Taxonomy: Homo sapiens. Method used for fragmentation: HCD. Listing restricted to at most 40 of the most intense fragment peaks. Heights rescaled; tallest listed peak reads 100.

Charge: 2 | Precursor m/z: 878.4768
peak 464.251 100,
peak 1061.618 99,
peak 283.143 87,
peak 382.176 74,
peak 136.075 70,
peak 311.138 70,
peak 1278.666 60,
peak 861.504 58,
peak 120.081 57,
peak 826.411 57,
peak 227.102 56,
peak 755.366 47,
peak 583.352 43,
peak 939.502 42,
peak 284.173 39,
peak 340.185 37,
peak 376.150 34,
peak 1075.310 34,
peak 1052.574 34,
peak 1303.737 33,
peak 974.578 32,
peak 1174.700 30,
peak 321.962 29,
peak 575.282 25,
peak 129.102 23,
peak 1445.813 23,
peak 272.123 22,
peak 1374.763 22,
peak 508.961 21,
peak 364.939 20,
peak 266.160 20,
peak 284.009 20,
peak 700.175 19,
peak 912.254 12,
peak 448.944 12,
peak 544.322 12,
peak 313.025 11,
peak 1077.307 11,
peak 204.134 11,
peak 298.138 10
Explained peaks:
- y2, 284.17
- y4, 544.32
- y7, 861.50
- y8, 974.58
- y9, 1061.62
- y10, 1174.70
- y11, 1303.74
- y12, 1374.76
- y13, 1445.81
- b2, 311.14
- b3, 382.18
- y1-18, 129.10
- y2-18, 266.16
- a2, 283.14
- internal AAE, 272.12
- F immonium, 120.08
- Y immonium, 136.08
Sequences that fit:
1. FYAAEISIGLFFLHK: 99%
Modified residues: none | Theoretical neutral mass: 1754.9396 Da | Protein's organism: Homo sapiens | Stretches of unproven order: F1-Y2, G9-F11, F12-L13, H14-K15